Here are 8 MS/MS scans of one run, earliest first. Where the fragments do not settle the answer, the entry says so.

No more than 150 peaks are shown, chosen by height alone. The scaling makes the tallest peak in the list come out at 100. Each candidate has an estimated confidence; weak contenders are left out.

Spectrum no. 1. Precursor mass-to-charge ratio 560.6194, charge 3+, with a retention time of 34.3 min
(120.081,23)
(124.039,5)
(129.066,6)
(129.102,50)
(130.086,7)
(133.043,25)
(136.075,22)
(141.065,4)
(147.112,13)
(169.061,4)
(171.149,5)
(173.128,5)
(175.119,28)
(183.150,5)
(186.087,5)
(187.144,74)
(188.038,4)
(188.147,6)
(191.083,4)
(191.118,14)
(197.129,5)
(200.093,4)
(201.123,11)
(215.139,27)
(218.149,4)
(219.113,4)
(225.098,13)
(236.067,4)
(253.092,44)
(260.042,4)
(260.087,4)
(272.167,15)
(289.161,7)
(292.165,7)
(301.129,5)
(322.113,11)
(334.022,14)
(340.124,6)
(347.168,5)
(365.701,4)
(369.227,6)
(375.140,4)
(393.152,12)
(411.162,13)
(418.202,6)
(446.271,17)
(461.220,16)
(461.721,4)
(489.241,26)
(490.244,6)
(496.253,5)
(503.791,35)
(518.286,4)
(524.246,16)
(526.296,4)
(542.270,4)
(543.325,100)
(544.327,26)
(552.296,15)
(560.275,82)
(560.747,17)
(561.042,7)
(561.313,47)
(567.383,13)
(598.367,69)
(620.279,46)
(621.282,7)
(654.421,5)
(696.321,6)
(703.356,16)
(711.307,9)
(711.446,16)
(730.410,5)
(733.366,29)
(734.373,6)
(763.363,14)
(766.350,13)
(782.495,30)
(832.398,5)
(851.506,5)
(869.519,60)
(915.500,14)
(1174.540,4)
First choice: TLYKVQ(deam)NEC(cam)PGITR (confidence 65%); TLYKVQN(deam)EC(cam)PGITR (confidence 30%)
The site of the modification is ambiguous.
Explained peaks for the first candidate: 133.043 immonium C(cam), 136.075 immonium Y, 175.119 y(1), 187.144 a(2), 188.147 a(2) M+1, 197.129 b(2)-H2O, 215.139 b(2), 272.167 y(5)++, 446.271 y(4), 489.241 y(12)+++, 526.296 y(5)-NH3, 543.325 y(5), 544.327 y(5) M+1, 703.356 y(6), 733.366 y(12)++, 832.398 y(7)

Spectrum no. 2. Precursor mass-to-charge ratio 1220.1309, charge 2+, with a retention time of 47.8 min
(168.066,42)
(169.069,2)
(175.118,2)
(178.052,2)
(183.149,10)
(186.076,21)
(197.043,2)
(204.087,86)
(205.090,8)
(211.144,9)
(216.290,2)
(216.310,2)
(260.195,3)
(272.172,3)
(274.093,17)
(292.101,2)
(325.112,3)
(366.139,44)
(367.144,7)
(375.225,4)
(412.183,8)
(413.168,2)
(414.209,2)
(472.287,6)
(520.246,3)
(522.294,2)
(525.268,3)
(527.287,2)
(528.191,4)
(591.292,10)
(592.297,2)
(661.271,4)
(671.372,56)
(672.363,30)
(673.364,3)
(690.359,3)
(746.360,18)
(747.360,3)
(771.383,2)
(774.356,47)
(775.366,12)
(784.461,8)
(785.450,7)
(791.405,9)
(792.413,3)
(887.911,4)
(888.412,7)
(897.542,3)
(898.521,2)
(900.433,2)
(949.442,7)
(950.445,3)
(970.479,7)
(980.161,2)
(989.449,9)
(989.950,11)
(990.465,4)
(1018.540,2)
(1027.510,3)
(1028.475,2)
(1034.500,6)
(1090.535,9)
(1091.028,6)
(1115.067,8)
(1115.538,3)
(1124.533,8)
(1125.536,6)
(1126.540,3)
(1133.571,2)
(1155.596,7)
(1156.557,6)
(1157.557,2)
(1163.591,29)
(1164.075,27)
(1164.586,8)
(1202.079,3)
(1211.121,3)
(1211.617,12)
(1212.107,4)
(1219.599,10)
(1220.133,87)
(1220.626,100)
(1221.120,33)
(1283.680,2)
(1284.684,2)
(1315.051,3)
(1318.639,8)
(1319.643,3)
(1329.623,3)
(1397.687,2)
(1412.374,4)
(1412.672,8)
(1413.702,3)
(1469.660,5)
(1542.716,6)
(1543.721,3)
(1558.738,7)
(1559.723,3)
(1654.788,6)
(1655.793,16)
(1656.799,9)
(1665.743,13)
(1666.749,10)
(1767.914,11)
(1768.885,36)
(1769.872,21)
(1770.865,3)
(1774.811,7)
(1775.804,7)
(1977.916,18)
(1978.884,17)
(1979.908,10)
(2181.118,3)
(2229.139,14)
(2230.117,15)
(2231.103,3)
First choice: LPPTTTC(cam)QQ(deam)QKEELLPAQDIK (confidence 40%); LPPTTTC(cam)Q(deam)QQKEELLPAQDIK (confidence 35%); another sequence or form (confidence 25%)
The site of the modification is ambiguous.
Explained peaks for the first candidate: 183.149 a(2), 211.144 b(2), 260.195 y(2), 375.225 y(3), 412.183 PAQD internal, 525.268 PAQDI internal, 671.372 y(6), 771.383 b(7), 784.461 y(7), 897.542 y(8), 1028.475 b(9), 1090.535 b(19)++, 1091.028 b(19)++ M+1, 1115.067 y(19)++, 1163.591 y(20)++, 1211.121 precursor-H2O++, 1211.617 precursor-NH3++, 1220.133 precursor++, 1220.626 precursor++ M+1, 1221.120 precursor++ M+2, 1542.716 b(13), 1543.721 b(13) M+1, 1655.793 b(14), 1656.799 b(14) M+1, 1768.885 b(15), 2229.139 y(19)

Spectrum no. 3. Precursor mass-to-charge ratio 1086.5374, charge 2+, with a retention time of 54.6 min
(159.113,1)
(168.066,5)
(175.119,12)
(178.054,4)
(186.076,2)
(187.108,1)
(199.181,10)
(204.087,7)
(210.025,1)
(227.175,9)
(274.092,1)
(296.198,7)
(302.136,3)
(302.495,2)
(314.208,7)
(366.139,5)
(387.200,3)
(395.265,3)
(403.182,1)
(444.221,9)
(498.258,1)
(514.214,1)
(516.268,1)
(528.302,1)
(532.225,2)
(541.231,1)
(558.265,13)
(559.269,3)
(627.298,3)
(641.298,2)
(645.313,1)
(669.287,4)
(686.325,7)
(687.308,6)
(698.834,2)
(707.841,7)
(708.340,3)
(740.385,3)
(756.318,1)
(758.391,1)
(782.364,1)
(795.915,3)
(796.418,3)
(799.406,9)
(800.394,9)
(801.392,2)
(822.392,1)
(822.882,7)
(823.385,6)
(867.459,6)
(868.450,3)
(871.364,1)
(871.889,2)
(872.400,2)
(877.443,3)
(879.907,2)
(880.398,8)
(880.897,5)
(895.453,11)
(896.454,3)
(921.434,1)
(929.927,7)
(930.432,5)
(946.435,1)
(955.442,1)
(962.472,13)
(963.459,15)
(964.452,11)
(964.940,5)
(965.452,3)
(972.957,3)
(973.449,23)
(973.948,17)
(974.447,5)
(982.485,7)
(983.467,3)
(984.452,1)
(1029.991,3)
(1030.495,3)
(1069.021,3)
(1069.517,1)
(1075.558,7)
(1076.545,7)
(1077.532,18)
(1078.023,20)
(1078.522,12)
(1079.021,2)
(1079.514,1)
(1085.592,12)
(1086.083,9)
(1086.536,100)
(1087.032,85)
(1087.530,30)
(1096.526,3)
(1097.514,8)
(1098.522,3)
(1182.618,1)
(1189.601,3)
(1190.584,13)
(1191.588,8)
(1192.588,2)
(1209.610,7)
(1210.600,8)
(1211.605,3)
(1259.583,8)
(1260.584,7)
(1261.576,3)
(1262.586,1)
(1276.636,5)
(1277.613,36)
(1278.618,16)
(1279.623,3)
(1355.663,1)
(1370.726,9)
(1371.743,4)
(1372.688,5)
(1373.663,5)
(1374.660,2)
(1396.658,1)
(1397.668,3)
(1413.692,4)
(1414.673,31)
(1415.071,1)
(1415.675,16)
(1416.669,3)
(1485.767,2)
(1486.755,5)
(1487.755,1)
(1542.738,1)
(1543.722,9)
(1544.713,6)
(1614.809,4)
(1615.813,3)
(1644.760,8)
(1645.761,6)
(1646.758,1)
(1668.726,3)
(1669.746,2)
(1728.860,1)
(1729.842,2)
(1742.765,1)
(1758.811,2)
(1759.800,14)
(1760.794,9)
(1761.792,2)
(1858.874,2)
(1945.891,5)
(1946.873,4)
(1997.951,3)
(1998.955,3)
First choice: LISVDTEHSNIYLQ(deam)NGPDR (confidence 50%); LISVDTEHSN(deam)IYLQNGPDR (confidence 45%)
The site of the modification is ambiguous.
Explained peaks for the first candidate: 159.113 SV-CO internal, 175.119 y(1), 187.108 SV internal, 199.181 a(2), 227.175 b(2), 296.198 b(3)-H2O, 302.136 SVD internal, 314.208 b(3), 387.200 y(3), 395.265 b(4)-H2O, 403.182 SVDT internal, 444.221 y(4), 528.302 b(5), 541.231 y(5)-NH3, 558.265 y(5), 559.269 y(5) M+1, 669.287 y(6)-H2O, 687.308 y(6), 698.834 y(12)-H2O++, 707.841 y(12)++, 708.340 y(12)++ M+1, 740.385 b(7)-H2O, 758.391 b(7), 800.394 y(7), 801.392 y(7) M+1, 822.882 y(14)++, 823.385 y(14)++ M+1, 867.459 a(8), 871.889 y(15)-NH3++, 877.443 b(8)-H2O, 880.398 y(15)++, 880.897 y(15)++ M+1, 895.453 b(8), 896.454 b(8) M+1, 921.434 y(16)-NH3++, 929.927 y(16)++, 930.432 y(16)++ M+1, 946.435 y(8)-NH3, 963.459 y(8), 964.940 y(17)-NH3++, 973.449 y(17)++, 973.948 y(17)++ M+1, 974.447 y(17)++ M+2, 982.485 b(9), 1029.991 y(18)++, 1030.495 y(18)++ M+1, 1076.545 y(9), 1077.532 precursor-H2O++, 1086.536 precursor++, 1087.032 precursor++ M+1, 1087.530 precursor++ M+2, 1096.526 b(10), 1190.584 y(10), 1191.588 y(10) M+1, 1192.588 y(10) M+2, 1209.610 b(11), 1277.613 y(11), 1278.618 y(11) M+1, 1279.623 y(11) M+2, 1355.663 b(12)-NH3, 1372.688 b(12), 1396.658 y(12)-H2O, 1414.673 y(12), 1415.675 y(12) M+1, 1416.669 y(12) M+2, 1485.767 b(13), 1543.722 y(13), 1544.713 y(13) M+1, 1614.809 b(14), 1615.813 b(14) M+1, 1644.760 y(14), 1645.761 y(14) M+1, 1646.758 y(14) M+2, 1728.860 b(15), 1742.765 y(15)-NH3, 1759.800 y(15), 1760.794 y(15) M+1, 1761.792 y(15) M+2, 1858.874 y(16), 1945.891 y(17), 1997.951 b(18), 1998.955 b(18) M+1

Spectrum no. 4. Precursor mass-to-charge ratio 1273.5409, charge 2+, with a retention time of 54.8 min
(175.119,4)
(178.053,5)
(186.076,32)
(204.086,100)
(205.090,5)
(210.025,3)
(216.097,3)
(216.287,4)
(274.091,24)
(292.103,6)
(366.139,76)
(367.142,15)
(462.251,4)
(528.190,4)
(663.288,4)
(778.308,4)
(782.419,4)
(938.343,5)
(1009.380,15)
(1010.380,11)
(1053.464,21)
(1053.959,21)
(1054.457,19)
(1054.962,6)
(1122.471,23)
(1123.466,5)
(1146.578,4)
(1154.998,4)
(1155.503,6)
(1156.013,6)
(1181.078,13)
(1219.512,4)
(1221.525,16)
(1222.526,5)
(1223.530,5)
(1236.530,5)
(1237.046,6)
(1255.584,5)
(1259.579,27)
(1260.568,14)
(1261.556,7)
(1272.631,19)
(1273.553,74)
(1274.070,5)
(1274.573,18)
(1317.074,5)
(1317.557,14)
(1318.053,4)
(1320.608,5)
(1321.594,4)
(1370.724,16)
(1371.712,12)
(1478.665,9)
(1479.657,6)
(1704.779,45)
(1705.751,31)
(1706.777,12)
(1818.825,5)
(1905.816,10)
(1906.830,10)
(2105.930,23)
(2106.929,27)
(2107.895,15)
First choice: SQC(cam)TYSNPEGTVVLAC(cam)DQ(deam)AQC(cam)R isolated at M+1 (confidence 90%)
Explained peaks: 175.119 y(1), 216.097 b(2), 663.288 y(5), 778.308 y(6), 938.343 y(7), 1009.380 y(8), 1010.380 y(8) M+1, 1122.471 y(9), 1123.466 y(9) M+1, 1221.525 y(10), 1222.526 y(10) M+1, 1223.530 y(10) M+2, 1320.608 y(11), 1478.665 y(13), 1479.657 y(13) M+1, 1704.779 y(15), 1818.825 y(16), 1905.816 y(17), 1906.830 y(17) M+1

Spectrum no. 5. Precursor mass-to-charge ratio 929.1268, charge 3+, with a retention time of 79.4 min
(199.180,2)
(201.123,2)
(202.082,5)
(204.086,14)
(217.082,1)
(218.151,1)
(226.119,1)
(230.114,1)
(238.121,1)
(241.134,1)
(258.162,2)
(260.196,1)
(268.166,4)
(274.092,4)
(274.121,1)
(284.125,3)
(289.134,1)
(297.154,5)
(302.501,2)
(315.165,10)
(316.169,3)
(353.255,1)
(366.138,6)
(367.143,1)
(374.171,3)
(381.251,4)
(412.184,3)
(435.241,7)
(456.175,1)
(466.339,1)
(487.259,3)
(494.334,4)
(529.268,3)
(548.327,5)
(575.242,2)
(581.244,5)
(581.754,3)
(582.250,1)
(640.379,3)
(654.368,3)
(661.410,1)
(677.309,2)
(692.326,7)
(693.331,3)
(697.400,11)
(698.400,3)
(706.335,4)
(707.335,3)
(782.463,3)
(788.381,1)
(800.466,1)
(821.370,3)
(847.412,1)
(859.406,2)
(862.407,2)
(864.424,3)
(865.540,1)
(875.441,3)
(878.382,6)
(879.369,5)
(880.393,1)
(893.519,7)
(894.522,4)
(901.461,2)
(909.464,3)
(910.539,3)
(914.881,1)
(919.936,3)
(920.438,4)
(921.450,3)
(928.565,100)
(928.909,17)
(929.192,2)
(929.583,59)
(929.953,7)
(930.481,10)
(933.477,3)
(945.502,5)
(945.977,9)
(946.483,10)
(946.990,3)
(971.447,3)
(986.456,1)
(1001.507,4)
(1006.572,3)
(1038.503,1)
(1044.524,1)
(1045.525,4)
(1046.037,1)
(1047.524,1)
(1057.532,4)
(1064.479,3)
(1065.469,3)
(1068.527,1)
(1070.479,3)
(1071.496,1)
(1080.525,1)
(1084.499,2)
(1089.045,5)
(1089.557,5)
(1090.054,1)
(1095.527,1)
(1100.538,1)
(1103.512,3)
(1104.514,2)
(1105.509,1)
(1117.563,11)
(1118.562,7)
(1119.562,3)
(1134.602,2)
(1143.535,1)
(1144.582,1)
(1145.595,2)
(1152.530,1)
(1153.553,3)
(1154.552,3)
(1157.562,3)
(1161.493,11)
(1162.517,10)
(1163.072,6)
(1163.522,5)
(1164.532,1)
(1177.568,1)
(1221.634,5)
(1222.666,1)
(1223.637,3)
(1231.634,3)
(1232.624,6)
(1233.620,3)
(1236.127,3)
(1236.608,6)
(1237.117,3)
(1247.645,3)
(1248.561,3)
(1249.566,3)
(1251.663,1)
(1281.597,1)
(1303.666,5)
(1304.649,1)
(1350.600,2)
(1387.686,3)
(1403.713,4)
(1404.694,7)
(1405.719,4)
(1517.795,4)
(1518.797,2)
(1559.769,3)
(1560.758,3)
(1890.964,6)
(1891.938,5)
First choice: NSLFFSAQPFEITASTNN(deam)EGNLKVR (confidence 35%); NSLFFSAQPFEITASTN(deam)NEGNLKVR (confidence 30%); NSLFFSAQPFEITASTNNEGN(deam)LKVR (confidence 25%); another sequence or form (confidence 10%)
The site of the modification is ambiguous.
Explained peaks for the first candidate: 202.082 b(2), 297.154 b(3)-H2O, 315.165 b(3), 316.169 b(3) M+1, 374.171 PFE internal, 487.259 PFEI internal, 945.977 y(17)++, 946.483 y(17)++ M+1, 946.990 y(17)++ M+2, 1001.507 y(18)-NH3++, 1044.524 y(9), 1045.525 y(19)++, 1080.525 y(20)-NH3++, 1089.045 y(20)++, 1145.595 y(10), 1153.553 y(21)-H2O++, 1232.624 y(11), 1233.620 y(11) M+1, 1236.127 y(22)++, 1303.666 y(12), 1387.686 y(13)-NH3, 1404.694 y(13), 1517.795 y(14), 1518.797 y(14) M+1, 1890.964 y(17)

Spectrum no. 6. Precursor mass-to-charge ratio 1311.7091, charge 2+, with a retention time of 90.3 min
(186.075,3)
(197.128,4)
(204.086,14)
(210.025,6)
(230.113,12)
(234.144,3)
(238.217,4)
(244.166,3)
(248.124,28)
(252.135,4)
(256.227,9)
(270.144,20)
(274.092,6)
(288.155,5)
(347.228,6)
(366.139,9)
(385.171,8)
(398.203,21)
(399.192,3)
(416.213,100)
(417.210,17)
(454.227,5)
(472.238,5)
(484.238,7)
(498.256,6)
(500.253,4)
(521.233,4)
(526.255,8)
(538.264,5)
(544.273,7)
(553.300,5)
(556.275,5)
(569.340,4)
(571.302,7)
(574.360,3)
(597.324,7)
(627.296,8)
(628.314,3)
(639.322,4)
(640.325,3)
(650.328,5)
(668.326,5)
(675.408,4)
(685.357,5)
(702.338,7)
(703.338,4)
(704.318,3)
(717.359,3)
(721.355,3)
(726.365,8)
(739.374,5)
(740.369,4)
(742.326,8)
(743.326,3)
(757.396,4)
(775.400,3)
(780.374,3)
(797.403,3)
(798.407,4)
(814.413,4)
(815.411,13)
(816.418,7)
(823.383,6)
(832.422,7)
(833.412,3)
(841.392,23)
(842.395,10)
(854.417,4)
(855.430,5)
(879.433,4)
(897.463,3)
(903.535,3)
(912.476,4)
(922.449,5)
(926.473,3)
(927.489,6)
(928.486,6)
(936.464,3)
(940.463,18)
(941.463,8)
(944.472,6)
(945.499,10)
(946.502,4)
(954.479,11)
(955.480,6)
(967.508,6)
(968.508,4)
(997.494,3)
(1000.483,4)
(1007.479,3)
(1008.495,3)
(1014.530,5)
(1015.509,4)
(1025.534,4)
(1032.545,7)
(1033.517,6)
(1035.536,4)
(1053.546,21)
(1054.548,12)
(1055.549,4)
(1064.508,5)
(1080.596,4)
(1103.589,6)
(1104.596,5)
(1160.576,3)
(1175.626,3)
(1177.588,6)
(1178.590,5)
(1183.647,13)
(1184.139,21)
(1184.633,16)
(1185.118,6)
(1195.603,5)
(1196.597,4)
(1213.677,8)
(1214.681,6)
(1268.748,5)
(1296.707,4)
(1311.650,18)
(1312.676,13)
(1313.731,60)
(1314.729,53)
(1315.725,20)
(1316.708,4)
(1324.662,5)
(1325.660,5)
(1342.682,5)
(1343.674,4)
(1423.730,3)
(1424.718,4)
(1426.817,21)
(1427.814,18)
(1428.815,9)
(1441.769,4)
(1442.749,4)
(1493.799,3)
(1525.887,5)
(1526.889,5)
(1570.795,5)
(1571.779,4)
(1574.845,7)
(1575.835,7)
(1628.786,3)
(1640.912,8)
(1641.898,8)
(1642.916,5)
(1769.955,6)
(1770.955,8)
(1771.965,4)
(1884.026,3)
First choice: QKVPTADLEDVLPLAEDITNILSK (confidence 75%); another sequence or form (confidence 25%)
Explained peaks: 234.144 y(2), 347.228 y(3), 574.360 y(5), 675.408 y(6), 1032.545 y(9), 1103.589 y(10), 1104.596 y(10) M+1, 1183.647 y(22)++, 1184.139 y(22)++ M+1, 1184.633 y(22)++ M+2, 1296.707 y(12)-NH3, 1313.731 y(12), 1314.729 y(12) M+1, 1315.725 y(12) M+2, 1426.817 y(13), 1427.814 y(13) M+1, 1428.815 y(13) M+2, 1525.887 y(14), 1526.889 y(14) M+1, 1640.912 y(15), 1769.955 y(16), 1770.955 y(16) M+1, 1771.965 y(16) M+2

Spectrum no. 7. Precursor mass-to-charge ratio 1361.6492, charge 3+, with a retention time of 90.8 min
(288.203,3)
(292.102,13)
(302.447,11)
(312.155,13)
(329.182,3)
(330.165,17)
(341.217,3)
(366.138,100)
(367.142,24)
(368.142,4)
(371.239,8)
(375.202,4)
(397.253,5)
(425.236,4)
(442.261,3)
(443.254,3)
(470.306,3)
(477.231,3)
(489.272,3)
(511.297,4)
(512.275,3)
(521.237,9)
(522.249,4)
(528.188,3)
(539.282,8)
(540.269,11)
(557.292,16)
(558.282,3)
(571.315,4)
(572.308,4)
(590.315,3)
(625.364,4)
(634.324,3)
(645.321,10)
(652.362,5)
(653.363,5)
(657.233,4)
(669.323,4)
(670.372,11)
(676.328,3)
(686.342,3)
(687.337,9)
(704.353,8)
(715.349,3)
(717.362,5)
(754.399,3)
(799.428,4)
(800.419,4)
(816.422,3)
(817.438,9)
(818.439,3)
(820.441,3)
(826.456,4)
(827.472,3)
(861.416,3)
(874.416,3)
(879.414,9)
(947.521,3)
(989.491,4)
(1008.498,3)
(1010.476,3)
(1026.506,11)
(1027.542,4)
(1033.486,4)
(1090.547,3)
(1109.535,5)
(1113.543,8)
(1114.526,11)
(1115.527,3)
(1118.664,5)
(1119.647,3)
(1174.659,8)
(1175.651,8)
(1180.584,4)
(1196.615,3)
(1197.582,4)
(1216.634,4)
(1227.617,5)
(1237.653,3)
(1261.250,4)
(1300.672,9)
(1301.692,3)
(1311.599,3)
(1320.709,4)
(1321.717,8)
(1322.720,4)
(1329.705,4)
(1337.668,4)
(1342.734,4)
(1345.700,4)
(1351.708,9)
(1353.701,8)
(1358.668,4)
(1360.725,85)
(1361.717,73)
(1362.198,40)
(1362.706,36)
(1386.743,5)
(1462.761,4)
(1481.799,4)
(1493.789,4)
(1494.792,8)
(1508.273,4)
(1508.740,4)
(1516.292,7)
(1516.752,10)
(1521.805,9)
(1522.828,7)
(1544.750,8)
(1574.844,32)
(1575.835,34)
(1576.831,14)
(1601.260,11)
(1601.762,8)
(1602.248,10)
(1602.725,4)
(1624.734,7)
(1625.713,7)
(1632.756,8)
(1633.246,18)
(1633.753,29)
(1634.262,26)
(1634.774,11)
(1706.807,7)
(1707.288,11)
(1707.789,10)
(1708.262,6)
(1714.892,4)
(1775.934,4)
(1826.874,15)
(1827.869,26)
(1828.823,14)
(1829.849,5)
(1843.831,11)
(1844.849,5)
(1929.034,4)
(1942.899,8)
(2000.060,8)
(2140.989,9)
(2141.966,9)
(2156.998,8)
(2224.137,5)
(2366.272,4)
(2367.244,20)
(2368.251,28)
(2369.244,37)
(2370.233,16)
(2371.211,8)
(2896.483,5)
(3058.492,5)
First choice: IDTINLFPATLFDAYM(ox)VAQN(deam)PGEWMLSC(cam)Q(deam)NLNHLK (confidence 30%); IDTINLFPATLFDAYM(ox)VAQN(deam)PGEWMLSC(cam)QN(deam)LNHLK (confidence 20%); IDTINLFPATLFDAYM(ox)VAQN(deam)PGEWMLSC(cam)QNLN(deam)HLK (confidence 15%); IDTINLFPATLFDAYM(ox)VAQ(deam)NPGEWMLSC(cam)Q(deam)NLNHLK (confidence 10%); another sequence or form (confidence 25%)
The site of the modification is ambiguous.
Explained peaks for the first candidate: 312.155 b(3)-H2O, 329.182 TIN internal, 330.165 b(3), 341.217 INL internal, 375.202 NLF internal, 397.253 y(3), 425.236 b(4)-H2O, 443.254 b(4), 477.231 TLFD internal, 511.297 y(4), 539.282 b(5)-H2O, 540.269 b(5)-NH3, 557.292 b(5), 645.321 PATLFD internal, 652.362 b(6)-H2O, 670.372 b(6), 799.428 b(7)-H2O, 800.419 b(7)-NH3, 817.438 b(7), 818.439 b(7) M+1, 1010.476 y(8)-NH3, 1114.526 y(9), 1115.527 y(9) M+1, 1227.617 y(10), 1311.599 y(22)++, 1329.705 b(12)-NH3, 1358.668 y(11), 1544.750 y(12), 1624.734 y(28)-H2O++, 1707.288 y(29)++, 1707.789 y(29)++ M+1, 1827.869 y(15), 1942.899 y(16), 2141.966 y(18)

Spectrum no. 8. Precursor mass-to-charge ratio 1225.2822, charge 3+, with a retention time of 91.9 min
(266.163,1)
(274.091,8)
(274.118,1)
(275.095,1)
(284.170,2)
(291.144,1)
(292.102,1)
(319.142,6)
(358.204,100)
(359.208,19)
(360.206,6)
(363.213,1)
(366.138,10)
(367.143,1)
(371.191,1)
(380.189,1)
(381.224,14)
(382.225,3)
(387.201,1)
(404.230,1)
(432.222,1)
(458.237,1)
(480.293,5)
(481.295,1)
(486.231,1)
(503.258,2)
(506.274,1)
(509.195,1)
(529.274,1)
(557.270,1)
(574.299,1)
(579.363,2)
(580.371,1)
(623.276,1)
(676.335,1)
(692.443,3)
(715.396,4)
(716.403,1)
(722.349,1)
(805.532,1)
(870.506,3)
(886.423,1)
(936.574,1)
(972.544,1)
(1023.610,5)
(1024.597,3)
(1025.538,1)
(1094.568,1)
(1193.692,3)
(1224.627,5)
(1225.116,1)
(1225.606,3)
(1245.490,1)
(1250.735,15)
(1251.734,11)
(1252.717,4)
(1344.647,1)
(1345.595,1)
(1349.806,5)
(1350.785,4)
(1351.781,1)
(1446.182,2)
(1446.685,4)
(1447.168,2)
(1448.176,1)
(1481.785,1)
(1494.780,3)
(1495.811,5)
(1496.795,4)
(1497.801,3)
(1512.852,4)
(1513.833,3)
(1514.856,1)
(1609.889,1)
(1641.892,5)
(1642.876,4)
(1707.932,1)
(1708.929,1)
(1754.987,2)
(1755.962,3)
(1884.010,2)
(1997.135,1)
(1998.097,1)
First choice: GNFLAANDQELDC(cam)DILQ(deam)LEYVGGISMLIVVPHK isolated at M+1 (confidence 50%); GNFLAAN(deam)DQELDC(cam)DILQLEYVGGISMLIVVPHK isolated at M+1 (confidence 30%); another sequence or form (confidence 20%)
Explained peaks for the first candidate: 266.163 y(2)-H2O, 284.170 y(2), 291.144 a(3), 319.142 b(3), 363.213 y(3)-H2O, 371.191 QEL internal, 381.224 y(3), 382.225 y(3) M+1, 404.230 a(4), 432.222 b(4), 480.293 y(4), 481.295 y(4) M+1, 486.231 b(5)-NH3, 503.258 b(5), 557.270 b(6)-NH3, 574.299 b(6), 579.363 y(5), 580.371 y(5) M+1, 692.443 y(6), 805.532 y(7), 936.574 y(8), 1023.610 y(9), 1193.692 y(11), 1250.735 y(12), 1251.734 y(12) M+1, 1349.806 y(13), 1495.811 y(14)-NH3, 1512.852 y(14), 1641.892 y(15), 1754.987 y(16), 1884.010 y(17), 1997.135 y(18)

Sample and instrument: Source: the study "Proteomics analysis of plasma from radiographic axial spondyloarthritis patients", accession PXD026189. The sample derives from Homo sapiens. Plasma proteomics of biologic-naive axial spondyloarthritis patients before and during treatment with the TNF inhibitor adalimumab, sampled at baseline, day 3-5, week 2 and week 14. Patients were classified as responders or non-responders by ASAS20 at week 14 to find markers of treatment effect and response. Sample conditions: material: depleted plasma; treatment: adalimumab; clinical group: axial spondyloarthritis, non-responder. The protein sample was treated with trypsin for digestion. These spectra were measured on Q Exactive HF.